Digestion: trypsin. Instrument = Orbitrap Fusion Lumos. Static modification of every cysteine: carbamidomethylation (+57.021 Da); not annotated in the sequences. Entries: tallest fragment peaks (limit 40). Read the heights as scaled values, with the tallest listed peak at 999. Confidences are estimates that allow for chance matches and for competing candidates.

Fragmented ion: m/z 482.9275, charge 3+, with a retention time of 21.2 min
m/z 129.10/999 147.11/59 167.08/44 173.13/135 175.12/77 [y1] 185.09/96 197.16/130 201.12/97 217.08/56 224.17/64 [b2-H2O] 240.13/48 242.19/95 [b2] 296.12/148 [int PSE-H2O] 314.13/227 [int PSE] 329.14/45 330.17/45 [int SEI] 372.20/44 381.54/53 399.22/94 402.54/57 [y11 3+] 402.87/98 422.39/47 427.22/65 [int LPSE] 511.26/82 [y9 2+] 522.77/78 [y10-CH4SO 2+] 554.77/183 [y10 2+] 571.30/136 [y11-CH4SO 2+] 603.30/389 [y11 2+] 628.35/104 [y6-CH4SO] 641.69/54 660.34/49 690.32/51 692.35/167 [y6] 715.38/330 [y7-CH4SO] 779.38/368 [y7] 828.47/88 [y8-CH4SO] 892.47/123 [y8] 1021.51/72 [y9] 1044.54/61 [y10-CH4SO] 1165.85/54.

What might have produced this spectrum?
KLPSEISGGM(ox)QKR
Conf.: 0.99